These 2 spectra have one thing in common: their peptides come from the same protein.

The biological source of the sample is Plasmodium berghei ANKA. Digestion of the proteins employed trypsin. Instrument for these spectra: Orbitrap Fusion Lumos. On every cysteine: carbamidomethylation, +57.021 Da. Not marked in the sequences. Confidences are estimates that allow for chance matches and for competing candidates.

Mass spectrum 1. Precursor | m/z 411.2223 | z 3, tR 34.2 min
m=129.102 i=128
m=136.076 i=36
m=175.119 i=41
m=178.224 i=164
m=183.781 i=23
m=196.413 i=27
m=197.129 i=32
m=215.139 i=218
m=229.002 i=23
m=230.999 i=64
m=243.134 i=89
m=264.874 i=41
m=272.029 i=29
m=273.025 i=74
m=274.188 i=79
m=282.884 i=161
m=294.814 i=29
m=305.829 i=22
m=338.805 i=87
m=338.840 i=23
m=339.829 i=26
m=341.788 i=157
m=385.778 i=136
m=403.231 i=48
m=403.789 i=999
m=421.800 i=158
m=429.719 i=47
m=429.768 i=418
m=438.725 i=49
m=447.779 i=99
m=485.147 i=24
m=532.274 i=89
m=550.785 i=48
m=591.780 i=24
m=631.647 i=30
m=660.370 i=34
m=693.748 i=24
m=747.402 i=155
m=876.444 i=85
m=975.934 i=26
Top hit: LELESKEEVR (almost certain)
Fragment assignments: a2 = 215.139, y6 = 747.402, b2 = 243.134, y4 = 532.274, y7 = 876.444, y2 = 274.188, y7++ = 438.725, y9-H2O++ = 550.785, y3 = 403.231, y7-H2O++ = 429.719, y1 = 175.119, y5 = 660.370

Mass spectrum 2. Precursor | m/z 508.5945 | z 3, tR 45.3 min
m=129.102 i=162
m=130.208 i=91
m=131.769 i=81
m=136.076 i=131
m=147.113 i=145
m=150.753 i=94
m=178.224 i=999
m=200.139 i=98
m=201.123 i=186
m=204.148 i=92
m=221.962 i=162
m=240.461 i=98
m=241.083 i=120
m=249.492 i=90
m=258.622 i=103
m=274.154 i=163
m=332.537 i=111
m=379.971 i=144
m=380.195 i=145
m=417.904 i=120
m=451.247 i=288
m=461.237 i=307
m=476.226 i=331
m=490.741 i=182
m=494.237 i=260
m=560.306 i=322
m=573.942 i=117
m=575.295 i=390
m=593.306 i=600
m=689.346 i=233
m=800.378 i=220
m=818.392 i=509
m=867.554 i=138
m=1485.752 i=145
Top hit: EIHNVIEEVNAEK (almost certain)
Fragment assignments: b5 = 593.306, y7 = 818.392, b5-H2O = 575.295, b4-H2O = 476.226, y5 = 560.306, y4 = 461.237, b4 = 494.237, y6 = 689.346, y7-H2O = 800.378, y1-H2O = 129.102, y1 = 147.113, b3 = 380.195

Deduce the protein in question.
Rhoptry neck protein 3, putative (PBANKA_1464900, A0A509AVW7).